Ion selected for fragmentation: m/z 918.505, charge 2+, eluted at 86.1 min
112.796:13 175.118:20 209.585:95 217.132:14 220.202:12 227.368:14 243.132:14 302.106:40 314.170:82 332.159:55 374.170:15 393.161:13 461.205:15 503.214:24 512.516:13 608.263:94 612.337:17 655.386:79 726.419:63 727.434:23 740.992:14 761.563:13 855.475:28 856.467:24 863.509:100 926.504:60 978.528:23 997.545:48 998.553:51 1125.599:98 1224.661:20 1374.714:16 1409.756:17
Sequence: IEALGQVFDPALHQAVK
Posterior probability: 90%
Calculated mass: 1834.9941 Da
Cleavages seen: 7 of 16
Species: Liquorilactobacillus hordei
Residues the ladder does not order: I1-E2, G5-Q6, P10-K17
Matched peaks:
112.796 13 unassigned
175.118 20 unassigned
209.585 95 unassigned
217.132 14 unassigned
220.202 12 unassigned
227.368 14 unassigned
243.132 14 b2
302.106 40 unassigned
314.170 82 b3
332.159 55 unassigned
374.170 15 unassigned
393.161 13 unassigned
461.205 15 unassigned
503.214 24 unassigned
512.516 13 unassigned
608.263 94 unassigned
612.337 17 b6
655.386 79 unassigned
726.419 63 unassigned
727.434 23 unassigned
740.992 14 unassigned
761.563 13 unassigned
855.475 28 unassigned
856.467 24 unassigned
863.509 100 y8
926.504 60 unassigned
978.528 23 y9
997.545 48 unassigned
998.553 51 unassigned
1125.599 98 y10
1224.661 20 y11
1374.714 16 b13-NH3
1409.756 17 y13

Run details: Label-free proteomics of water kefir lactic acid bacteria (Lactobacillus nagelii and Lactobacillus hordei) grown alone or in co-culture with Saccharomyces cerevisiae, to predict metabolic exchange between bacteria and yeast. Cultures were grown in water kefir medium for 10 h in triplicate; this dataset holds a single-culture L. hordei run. Sample details: organism: Liquorilactobacillus hordei; strain: TMW 1.1822; material: whole culture cells; treatment: none (single culture); time: 10 hour; medium: water kefir medium. Peptides were generated by digestion with trypsin. Fragmentation: HCD; instrument: Q Exactive HF.